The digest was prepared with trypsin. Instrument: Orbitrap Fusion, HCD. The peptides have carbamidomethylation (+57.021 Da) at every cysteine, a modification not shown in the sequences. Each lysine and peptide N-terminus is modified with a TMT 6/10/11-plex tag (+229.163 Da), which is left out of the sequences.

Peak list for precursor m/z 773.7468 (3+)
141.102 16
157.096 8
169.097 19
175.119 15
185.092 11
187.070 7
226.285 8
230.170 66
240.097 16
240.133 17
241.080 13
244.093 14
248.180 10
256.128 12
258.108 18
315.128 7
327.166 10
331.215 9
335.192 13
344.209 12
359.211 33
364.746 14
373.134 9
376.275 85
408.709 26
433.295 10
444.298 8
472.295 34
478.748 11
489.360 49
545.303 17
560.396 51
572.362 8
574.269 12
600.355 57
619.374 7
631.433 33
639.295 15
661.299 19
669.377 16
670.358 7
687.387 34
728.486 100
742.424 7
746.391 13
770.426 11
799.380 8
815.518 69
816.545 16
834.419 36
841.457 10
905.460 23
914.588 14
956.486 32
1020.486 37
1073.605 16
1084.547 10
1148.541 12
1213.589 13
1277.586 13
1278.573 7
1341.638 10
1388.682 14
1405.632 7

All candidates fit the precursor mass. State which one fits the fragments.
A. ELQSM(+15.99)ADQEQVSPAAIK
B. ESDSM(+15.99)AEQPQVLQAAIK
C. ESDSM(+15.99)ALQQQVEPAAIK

Answer: A (ELQSM(+15.99)ADQEQVSPAAIK).

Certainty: 0.99
Annotation: 728.49 (y5), 376.28 (y1), 815.52 (y6), 230.17 (tag ion), 600.36 (b3), 560.40 (y3), 489.36 (y2), 1020.49 (b7), 834.42 (b5), 472.30 (b2), 687.39 (b4), 631.43 (y4), 359.21 (b1), 956.49 (b7-CH4SO), 905.46 (b6), 169.10 (int. PA), 258.11 (int. QE), 240.13 (int. PAA), 240.10 (int. QE-H2O), 141.10 (int. PA-CO), 669.38 (b4-H2O), 244.09 (int. DQ), 364.75 (y5 2+), 914.59 (y7), 1277.59 (b9), 1213.59 (b9-CH4SO), 256.13 (int. SPA), 1148.54 (b8), 185.09 (int. SP), 770.43 (b5-CH4SO), 327.17 (int. SPAA), 1084.55 (b8-CH4SO), 1341.64 (b10-CH4SO), 841.46 (b6-CH4SO), 373.13 (int. DQE), 331.22 (a1), 444.30 (a2), 572.36 (a3), 157.10 (int. SP-CO), 315.13 (int. ADQ), 187.07 (int. AD), 1405.63 (b10), 670.36 (b4-NH3)